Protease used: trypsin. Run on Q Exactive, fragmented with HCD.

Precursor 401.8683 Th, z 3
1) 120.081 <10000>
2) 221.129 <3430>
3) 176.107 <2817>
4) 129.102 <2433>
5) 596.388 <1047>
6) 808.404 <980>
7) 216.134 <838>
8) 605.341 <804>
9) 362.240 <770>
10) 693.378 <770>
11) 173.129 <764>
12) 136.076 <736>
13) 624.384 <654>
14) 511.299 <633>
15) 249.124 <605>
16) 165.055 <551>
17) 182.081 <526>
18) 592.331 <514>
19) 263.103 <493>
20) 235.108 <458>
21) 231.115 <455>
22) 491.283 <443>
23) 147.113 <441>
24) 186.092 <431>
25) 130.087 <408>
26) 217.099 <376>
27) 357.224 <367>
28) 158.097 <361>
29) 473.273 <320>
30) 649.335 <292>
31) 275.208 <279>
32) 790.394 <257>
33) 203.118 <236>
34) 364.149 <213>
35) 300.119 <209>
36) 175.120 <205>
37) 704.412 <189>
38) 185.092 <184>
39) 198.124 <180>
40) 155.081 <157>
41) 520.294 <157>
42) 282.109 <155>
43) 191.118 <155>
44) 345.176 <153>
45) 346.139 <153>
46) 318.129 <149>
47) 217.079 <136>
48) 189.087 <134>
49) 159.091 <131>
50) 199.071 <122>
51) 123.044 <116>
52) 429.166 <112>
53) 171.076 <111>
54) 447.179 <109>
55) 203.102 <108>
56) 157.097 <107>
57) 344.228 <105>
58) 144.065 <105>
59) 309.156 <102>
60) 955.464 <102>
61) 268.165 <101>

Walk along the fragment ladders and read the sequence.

Taking the precursor at m/z 401.8683 with its charge of 3+, we get a neutral mass of 1202.583 Da.

Beginning at water plus a proton (19.018), read the y ions from the C-terminus:
y1 147.113: +128.095 = K
y2 275.208: +128.095 = K
y3 362.240: +87.032 = S
y4 491.283: +129.043 = E
y5 592.331: +101.048 = T
y6 693.378: +101.047 = T
y7 808.404: +115.026 = D
The last y ion falls 395.19 short of MH+, which corresponds to an unassigned stretch

So far the sequence reads [395.19 Da]DTTESKK, with masses in place of the unread parts.

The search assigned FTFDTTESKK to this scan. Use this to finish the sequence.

395.19 = FTF (calculated 395.185)
The whole peptide comes to 1202.582 Da, against 1202.583 measured.

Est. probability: 99%
Identified fragments: 120.081 is imm F | 221.129 is a2 | 129.102 is y1-18 | 808.404 is y7 | 216.134 is int(SK) | 362.240 is y3 | 693.378 is y6 | 249.124 is b2 | 592.331 is y5 | 263.103 is int(FD) | 235.108 is int(FD-28) | 231.115 is b2-18 | 491.283 is y4 | 147.113 is y1 | 130.087 is y1-17 | 473.273 is y4-18 | 275.208 is y2 | 790.394 is y7-18 | 364.149 is int(TFD) | 300.119 is int(DTT-18) | 185.092 is int(TT-18) | 198.124 is int(SK-18) | 345.176 is int(ESK) | 346.139 is int(TFD-18) | 318.129 is int(DTT) | 203.102 is int(TT) | 344.228 is y3-18